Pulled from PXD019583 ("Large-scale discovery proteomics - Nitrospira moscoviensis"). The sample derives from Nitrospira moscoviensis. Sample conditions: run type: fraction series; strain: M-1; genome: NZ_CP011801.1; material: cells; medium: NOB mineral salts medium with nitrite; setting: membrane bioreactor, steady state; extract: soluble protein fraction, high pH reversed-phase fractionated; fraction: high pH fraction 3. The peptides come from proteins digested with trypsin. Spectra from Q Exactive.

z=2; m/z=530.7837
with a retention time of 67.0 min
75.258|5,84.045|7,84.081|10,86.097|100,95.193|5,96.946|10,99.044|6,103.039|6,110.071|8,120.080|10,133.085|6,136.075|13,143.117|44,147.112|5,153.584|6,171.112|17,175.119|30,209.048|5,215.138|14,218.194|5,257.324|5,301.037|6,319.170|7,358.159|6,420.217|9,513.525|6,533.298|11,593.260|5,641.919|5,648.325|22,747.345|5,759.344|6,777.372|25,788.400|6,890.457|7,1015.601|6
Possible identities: {"GILEDLTGSR": 0.99}
Elemental formula: C44H77N13O17; Intensity explained: 67%; Cleavages seen: 7 of 9; Protein match: Putative Polysaccharide deacetylase (NITMOv2_3411, A0A0K2GFR6); Residues whose order the peaks leave open: G1-I2, G8-S9
What each peak is:
75.258|5 (none),84.045|7 (E-H2O immonium),84.081|10 (none),86.097|100 (L/I immonium),95.193|5 (none),96.946|10 (none),99.044|6 (none),103.039|6 (none),110.071|8 (none),120.080|10 (none),133.085|6 (none),136.075|13 (none),143.117|44 (a2),147.112|5 (none),153.584|6 (none),171.112|17 (b2),175.119|30 (y1),209.048|5 (none),215.138|14 (internal LT),218.194|5 (none),257.324|5 (none),301.037|6 (none),319.170|7 (y3),358.159|6 (internal LED),420.217|9 (y4),513.525|6 (none),533.298|11 (y5),593.260|5 (none),641.919|5 (none),648.325|22 (y6),747.345|5 (none),759.344|6 (none),777.372|25 (y7),788.400|6 (none),890.457|7 (y8),1015.601|6 (none)